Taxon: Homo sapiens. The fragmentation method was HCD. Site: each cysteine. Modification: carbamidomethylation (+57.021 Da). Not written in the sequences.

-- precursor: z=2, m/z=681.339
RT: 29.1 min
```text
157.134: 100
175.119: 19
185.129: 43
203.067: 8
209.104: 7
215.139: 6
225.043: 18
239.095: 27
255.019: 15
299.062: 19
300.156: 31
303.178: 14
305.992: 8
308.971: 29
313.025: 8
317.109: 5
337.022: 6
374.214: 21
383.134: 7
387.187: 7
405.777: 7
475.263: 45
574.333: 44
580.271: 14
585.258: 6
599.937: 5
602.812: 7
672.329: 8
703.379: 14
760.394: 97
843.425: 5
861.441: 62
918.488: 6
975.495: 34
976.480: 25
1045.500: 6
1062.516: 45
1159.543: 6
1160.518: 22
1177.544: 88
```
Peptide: AIDSNTGEVTAQR, probability 99%
Mods: none; Elemental formula: C54H92N18O23; Matched intensity: 79%; Backbone bonds with an ion: 11 of 12; From protein: Protocadherin-12 (PCDH12, Q9NPG4); Protein positions: 509-521; Protein's organism: Homo sapiens; Neutral mass: 1360.663 Da; Order not fixed by the main ion series: A1-I2
Explained peaks:
```text
157.134: 100 a2
175.119: 19 y1
185.129: 43 b2
203.067: 8 DS internal
209.104: 7 ?
215.139: 6 ?
225.043: 18 ?
239.095: 27 ?
255.019: 15 ?
299.062: 19 ?
300.156: 31 b3
303.178: 14 y2
305.992: 8 ?
308.971: 29 ?
313.025: 8 ?
317.109: 5 DSN internal
337.022: 6 ?
374.214: 21 y3
383.134: 7 ?
387.187: 7 b4
405.777: 7 ?
475.263: 45 y4
574.333: 44 y5
580.271: 14 y11-H2O++
585.258: 6 b6-NH3
599.937: 5 ?
602.812: 7 ?
672.329: 8 precursor-H2O++
703.379: 14 y6
760.394: 97 y7
843.425: 5 y8-H2O
861.441: 62 y8
918.488: 6 ?
975.495: 34 y9
976.480: 25 ?
1045.500: 6 y10-NH3
1062.516: 45 y10
1159.543: 6 y11-H2O
1160.518: 22 y11-NH3
1177.544: 88 y11
```